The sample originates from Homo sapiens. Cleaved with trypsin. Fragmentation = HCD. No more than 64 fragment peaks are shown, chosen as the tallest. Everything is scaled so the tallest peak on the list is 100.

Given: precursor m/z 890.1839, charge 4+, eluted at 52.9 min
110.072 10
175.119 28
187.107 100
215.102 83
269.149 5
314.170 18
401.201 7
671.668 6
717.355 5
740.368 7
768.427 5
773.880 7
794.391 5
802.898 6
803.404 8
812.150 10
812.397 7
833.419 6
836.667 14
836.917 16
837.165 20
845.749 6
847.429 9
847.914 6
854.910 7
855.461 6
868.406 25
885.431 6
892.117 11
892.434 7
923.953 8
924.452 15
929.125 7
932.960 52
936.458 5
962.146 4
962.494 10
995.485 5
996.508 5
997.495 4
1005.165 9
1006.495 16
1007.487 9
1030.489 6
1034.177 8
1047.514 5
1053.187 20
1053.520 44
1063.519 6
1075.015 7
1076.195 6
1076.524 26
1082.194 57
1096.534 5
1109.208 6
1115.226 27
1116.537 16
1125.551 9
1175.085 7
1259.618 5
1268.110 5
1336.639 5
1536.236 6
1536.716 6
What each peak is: 175.119 y1 +R; 802.898 y12++; 932.960 y14++ +PY; 1006.495 y15++ +F; 1075.015 y16++ +H; 1125.551 y17++ +T; 1175.085 y18++ +V; 1268.110 y19++ +W; 845.749 y19+++; 1336.639 y20++ +H; 929.125 y21+++ +L; 962.146 y22+++ +V; 1005.165 y23+++ +E; 1034.177 y24+++ +S; 1053.187 y25+++ +G; 1082.194 y26+++ +S; 1115.226 y27+++ +V; 836.667 y27++++; 215.102 b2 +DV; 314.170 b3 +V; 401.201 b4 +S; 773.880 b14++; 847.429 b15++ +F; 1076.524 b27+++; 794.391 y12-NH3++; 923.953 y14-H2O++; 924.452 y14-NH3++; 997.495 y15-H2O++; 1116.537 y17-H2O++; 1259.618 y19-NH3++; 187.107 a2; 110.072 Imm-H; 803.404 y12++ 13C; 836.917 y27++++ 13C; 837.165 y27++++ 13C2; 1053.520 y25+++ 13C
Suggested sequence: DVVSGSEVLHWVTHFPYPMYSRDYVYVRR [probable, 90%]
Precursor error: -8.0 ppm
Intensity explained: 77%
Cleavages seen: 17 of 28
Protein: StAR-related lipid transfer protein 7, mitochondrial (STARD7, Q9NQZ5)
Protein positions: 205-233
Organism: Homo sapiens
Measured neutral mass: 3556.706 Da